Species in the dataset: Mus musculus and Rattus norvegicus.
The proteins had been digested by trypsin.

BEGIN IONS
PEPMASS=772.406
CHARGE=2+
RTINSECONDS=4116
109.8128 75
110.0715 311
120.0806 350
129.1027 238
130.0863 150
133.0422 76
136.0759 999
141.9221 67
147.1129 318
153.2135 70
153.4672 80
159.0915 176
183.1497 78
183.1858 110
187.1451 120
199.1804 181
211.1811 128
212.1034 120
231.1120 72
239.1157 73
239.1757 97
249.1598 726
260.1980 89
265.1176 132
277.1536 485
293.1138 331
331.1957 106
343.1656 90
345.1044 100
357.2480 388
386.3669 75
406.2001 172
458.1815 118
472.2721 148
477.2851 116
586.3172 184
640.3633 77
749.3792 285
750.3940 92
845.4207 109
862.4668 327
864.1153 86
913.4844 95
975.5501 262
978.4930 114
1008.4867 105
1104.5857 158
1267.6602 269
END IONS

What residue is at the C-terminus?
K (lysine).

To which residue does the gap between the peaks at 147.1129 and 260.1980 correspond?
Peak-to-peak difference 113.0851; matches leucine or isoleucine (L/I), residue mass 113.0841.

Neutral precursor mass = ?
Evaluating 2 × (m/z − 1.00728) gives 1542.797 Da.

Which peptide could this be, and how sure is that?
YLYELLYNDPIK
ID confidence: confident, 99%

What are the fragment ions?
129.1027 is y1-18, 130.0863 is y1-17, 136.0759 is Y immonium, 147.1129 is y1, 249.1598 is a2, 260.1980 is y2, 265.1176 is internal YE-28, 277.1536 is b2, 293.1138 is internal YE, 357.2480 is y3, 472.2721 is y4, 586.3172 is y5, 749.3792 is y6, 862.4668 is y7, 975.5501 is y8, 1104.5857 is y9, 1267.6602 is y10

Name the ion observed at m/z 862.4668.
m/z 862.4668 is assigned as y7, that is, the last 7 residues (LYNDPIK), charge 1+.

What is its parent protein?
Gamma-aminobutyric acid type B receptor subunit 1 (Gabbr1, Q9WV18, Mus musculus), residues 227 to 238; number of other genes with the same peptide: 1.